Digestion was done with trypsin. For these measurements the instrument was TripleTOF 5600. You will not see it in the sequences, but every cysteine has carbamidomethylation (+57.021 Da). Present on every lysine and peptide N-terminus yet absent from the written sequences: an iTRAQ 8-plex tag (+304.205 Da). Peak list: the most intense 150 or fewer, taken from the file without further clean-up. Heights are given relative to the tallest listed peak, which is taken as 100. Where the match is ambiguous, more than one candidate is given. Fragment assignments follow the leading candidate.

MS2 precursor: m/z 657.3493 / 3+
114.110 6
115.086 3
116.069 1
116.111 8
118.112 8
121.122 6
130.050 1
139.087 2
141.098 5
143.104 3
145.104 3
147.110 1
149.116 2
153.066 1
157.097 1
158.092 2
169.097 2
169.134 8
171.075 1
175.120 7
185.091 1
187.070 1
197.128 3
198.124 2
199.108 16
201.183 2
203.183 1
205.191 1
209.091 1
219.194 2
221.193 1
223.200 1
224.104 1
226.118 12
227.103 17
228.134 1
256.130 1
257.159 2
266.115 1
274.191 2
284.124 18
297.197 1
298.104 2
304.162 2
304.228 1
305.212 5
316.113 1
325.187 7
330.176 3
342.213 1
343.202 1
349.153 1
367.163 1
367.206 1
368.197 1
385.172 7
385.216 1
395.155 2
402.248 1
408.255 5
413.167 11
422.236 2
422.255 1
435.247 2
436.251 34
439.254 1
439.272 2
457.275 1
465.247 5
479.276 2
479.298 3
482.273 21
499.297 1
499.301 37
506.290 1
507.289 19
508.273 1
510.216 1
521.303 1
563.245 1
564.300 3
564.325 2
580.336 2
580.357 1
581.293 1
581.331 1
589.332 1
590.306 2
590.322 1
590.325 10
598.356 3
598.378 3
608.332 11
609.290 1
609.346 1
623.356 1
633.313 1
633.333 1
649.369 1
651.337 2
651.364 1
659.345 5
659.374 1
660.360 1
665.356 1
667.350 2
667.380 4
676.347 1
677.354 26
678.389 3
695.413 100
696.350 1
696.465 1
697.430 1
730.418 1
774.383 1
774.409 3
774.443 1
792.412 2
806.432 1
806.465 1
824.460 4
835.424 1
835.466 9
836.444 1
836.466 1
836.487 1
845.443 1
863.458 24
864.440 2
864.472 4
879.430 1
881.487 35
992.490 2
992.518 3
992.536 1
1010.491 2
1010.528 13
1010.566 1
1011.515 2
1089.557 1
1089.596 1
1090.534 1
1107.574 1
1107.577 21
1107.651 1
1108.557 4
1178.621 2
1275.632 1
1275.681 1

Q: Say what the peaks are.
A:
695.413 → y6+
881.487 → y8+
436.251 → b1+
677.354 → b4-H2O+
863.458 → b6+
482.273 → y4-NH3+
1107.577 → y10+
507.289 → b2+
284.124 → int. PEG
227.103 → int. PE
199.108 → int. PE-CO
1010.528 → y9+
226.118 → int. PQ
608.332 → b3+
413.167 → int. PEGE
590.325 → b3-H2O+
835.466 → a6+
169.134 → int. PV-CO
116.111 → reporter ion
118.112 → reporter ion
175.120 → y1+
325.187 → int. VPQ
121.122 → reporter ion
114.110 → reporter ion
408.255 → a1+
305.212 → intact tag
824.460 → y7+
864.472 → y8-NH3+
774.409 → b5-H2O+
479.298 → a2+
678.389 → y6-NH3+
598.356 → y5+
992.518 → y9-H2O+
197.128 → int. PV
198.124 → int. PQ-CO
257.159 → y2-NH3+
169.097 → int. PA
792.412 → b5+
580.336 → a3+
298.104 → int. EGE-H2O
1178.621 → y11+
274.191 → y2+
158.092 → y1-NH3+
422.236 → int. PVPQ
651.337 → prec-H2O+++
187.070 → int. EG
316.113 → int. EGE
256.130 → int. SPA
499.297 → y4+
402.248 → y3+
1275.681 → y12+
1275.632 → b10+
385.216 → y3-NH3+
185.091 → int. SP
157.097 → int. SP-CO
609.290 → int. PEGEPV
1089.557 → b8+
581.293 → y11-NH3++
266.115 → int. PEG-H2O
806.465 → y7-H2O+
510.216 → int. PEGEP
836.466 → a6+ M+1
228.134 → int. QV
1090.534 → y10-NH3+
581.331 → y5-NH3+
845.443 → b6-H2O+
521.303 → int. PVPQV
209.091 → int. PE-H2O

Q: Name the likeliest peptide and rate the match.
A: MATSPAPEGEPVPQVR
Reliability: 99%

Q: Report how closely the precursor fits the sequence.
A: The m/z should be 657.3488 in theory, so the error is +0.8 ppm.

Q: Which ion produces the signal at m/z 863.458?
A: The ion b6+ accounts for m/z 863.458: the first 6 residues (MATSPA), charge 1+.

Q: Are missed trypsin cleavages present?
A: Count: 0.